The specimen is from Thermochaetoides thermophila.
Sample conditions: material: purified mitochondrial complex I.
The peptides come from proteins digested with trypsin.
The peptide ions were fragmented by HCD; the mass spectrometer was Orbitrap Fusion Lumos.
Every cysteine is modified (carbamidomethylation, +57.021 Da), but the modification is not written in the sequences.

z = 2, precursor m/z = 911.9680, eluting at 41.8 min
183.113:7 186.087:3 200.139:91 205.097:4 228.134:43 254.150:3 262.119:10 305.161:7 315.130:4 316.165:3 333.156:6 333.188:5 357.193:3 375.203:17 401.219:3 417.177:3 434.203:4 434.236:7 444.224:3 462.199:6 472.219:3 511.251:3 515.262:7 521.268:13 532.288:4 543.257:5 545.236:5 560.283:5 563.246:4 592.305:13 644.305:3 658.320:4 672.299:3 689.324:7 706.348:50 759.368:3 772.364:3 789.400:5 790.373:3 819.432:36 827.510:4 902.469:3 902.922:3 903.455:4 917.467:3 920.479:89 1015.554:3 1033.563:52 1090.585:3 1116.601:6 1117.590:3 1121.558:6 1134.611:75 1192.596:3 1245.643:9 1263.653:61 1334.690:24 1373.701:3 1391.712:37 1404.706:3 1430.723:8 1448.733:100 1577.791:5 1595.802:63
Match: NIFGGAETLTINASTGTR, very strong, 99%
PTMs: none
Elemental formula: C77H127N23O28
Theoretical neutral mass: 1821.9221 Da
Share of listed intensity explained: 91%
Backbone bonds with an ion: 14 of 17
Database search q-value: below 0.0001
Protein: Putative mitochondrial outer membrane beta-barrel protein (CTHT_0046540, G0S9N6)
Organism: Chaetomium thermophilum
Observed mass: 1821.921 Da
What each peak is:
- int NA, 186.087
- a(2), 200.139
- int FG, 205.097
- b(2), 228.134
- int FGG, 262.119
- int GGAE, 315.130
- y(3)-NH3, 316.165
- int FGGA, 333.156
- y(3), 333.188
- b(3)-H2O, 357.193
- b(3), 375.203
- y(4), 434.236
- b(5)-NH3, 472.219
- y(5), 521.268
- a(6), 532.288
- b(6)-NH3, 543.257
- b(6), 560.283
- y(6), 592.305
- b(7)-NH3, 672.299
- b(7), 689.324
- y(7), 706.348
- b(8)-H2O, 772.364
- y(16)-H2O^2, 789.400
- b(8), 790.373
- y(8), 819.432
- y(9)-H2O, 902.469
- b(9), 903.455
- y(9), 920.479
- y(10)-H2O, 1015.554
- y(10), 1033.563
- y(11)-H2O, 1116.601
- b(11), 1117.590
- y(11), 1134.611
- y(12)-H2O, 1245.643
- y(12), 1263.653
- y(13), 1334.690
- y(14)-H2O, 1373.701
- y(14), 1391.712
- y(15)-H2O, 1430.723
- y(15), 1448.733
- y(16)-H2O, 1577.791
- y(16), 1595.802